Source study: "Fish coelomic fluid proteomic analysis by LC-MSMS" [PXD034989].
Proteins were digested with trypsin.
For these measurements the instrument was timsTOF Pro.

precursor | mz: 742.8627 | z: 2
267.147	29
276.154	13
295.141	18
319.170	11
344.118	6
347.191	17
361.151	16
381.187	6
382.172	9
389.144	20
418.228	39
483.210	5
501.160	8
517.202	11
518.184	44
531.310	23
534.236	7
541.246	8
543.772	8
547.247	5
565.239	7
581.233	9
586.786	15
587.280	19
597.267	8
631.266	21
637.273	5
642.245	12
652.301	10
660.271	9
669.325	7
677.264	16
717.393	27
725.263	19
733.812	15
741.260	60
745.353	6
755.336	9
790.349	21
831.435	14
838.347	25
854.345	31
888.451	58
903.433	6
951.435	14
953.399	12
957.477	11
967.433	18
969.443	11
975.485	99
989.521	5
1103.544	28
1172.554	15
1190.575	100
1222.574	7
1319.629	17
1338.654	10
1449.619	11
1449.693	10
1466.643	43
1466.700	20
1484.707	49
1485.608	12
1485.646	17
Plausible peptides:
1) FFSQSGNWIAAEK, very strong, 99%
PTMs: none; Elemental formula: C69H97N17O20; Calculated mass: 1483.7096 Da; Share of listed intensity explained: 50%; Bond coverage: 11 of 12; Precursor neutral mass: 1483.711 Da
What each peak is:
267.147	29 a2
276.154	13 y2
295.141	18 b2
319.170	11 unknown
344.118	6 unknown
347.191	17 y3
361.151	16 unknown
381.187	6 unknown
382.172	9 b3
389.144	20 unknown
418.228	39 y4
483.210	5 unknown
501.160	8 unknown
517.202	11 unknown
518.184	44 unknown
531.310	23 y5
534.236	7 unknown
541.246	8 unknown
543.772	8 unknown
547.247	5 unknown
565.239	7 unknown
581.233	9 unknown
586.786	15 y11-H2O^2
587.280	19 y11-NH3^2
597.267	8 b5
631.266	21 unknown
637.273	5 unknown
642.245	12 unknown
652.301	10 unknown
660.271	9 unknown
669.325	7 y12^2
677.264	16 unknown
717.393	27 y6
725.263	19 unknown
733.812	15 unknown
741.260	60 unknown
745.353	6 unknown
755.336	9 unknown
790.349	21 unknown
831.435	14 y7
838.347	25 unknown
854.345	31 unknown
888.451	58 y8
903.433	6 unknown
951.435	14 unknown
953.399	12 unknown
957.477	11 y9-H2O
967.433	18 unknown
969.443	11 unknown
975.485	99 y9
989.521	5 unknown
1103.544	28 y10
1172.554	15 y11-H2O
1190.575	100 y11
1222.574	7 unknown
1319.629	17 y12-H2O
1338.654	10 unknown
1449.619	11 unknown
1449.693	10 unknown
1466.643	43 unknown
1466.700	20 unknown
1484.707	49 precursor
1485.608	12 unknown
1485.646	17 unknown
Likely also present: QNYQLLC(+57.02)MDGSR/2 at m/z 742.83, with y3 at 319.170; y5 at 565.239; y6 at 725.263; y7 at 838.347; y8 at 951.435